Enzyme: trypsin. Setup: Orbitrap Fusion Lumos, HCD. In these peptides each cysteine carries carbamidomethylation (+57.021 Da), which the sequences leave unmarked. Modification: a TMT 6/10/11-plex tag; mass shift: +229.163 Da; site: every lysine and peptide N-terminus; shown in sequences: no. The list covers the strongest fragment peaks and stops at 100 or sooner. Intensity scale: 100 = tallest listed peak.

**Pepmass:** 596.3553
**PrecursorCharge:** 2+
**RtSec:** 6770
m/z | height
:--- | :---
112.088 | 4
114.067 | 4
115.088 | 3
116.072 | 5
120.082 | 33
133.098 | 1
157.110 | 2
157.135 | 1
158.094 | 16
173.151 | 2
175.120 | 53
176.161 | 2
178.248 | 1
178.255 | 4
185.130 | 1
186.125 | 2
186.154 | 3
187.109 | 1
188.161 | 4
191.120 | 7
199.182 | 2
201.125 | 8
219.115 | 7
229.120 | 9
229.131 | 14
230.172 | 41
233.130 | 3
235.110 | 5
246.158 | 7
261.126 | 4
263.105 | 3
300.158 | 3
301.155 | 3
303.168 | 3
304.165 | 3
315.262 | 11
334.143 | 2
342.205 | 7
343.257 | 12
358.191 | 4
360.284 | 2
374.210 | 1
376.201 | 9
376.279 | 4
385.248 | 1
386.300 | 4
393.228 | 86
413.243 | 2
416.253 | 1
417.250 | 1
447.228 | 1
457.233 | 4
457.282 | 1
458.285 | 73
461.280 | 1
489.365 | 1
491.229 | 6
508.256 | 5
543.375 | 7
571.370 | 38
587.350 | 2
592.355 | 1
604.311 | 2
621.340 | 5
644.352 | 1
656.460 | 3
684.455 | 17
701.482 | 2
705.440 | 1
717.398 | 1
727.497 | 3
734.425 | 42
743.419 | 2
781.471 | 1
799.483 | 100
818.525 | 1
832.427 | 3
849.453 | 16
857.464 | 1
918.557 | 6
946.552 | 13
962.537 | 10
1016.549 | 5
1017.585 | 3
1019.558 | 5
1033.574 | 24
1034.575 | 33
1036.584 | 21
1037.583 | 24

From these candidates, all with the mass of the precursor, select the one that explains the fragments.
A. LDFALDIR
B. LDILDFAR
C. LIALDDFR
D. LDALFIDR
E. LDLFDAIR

Option B, LDILDFAR.

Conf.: near certain
What each peak is:
799.483 → b5
393.228 → y3
458.285 → b2
175.120 → y1
734.425 → y6
230.172 → cleaved tag
571.370 → b3
120.082 → imm F
684.455 → b4
849.453 → y7
158.094 → y1-NH3
229.131 → y2-NH3
946.552 → b6
343.257 → b1
315.262 → a1
376.201 → y3-NH3
229.120 → internal DI
201.125 → internal DI-CO
246.158 → y2
219.115 → internal FA
342.205 → internal DIL
543.375 → a3
191.120 → internal FA-CO
491.229 → y4-NH3
918.557 → a6
235.110 → internal DF-CO
508.256 → y4
621.340 → y5
112.088 → imm R-NH3
457.233 → internal DILD
263.105 → internal DF
656.460 → a4
832.427 → y7-NH3
1017.585 → b7
334.143 → internal DFA
157.110 → y1-H2O
604.311 → y5-NH3
587.350 → parent-H2O²⁺
447.228 → internal LDFA
781.471 → b5-H2O
717.398 → y6-NH3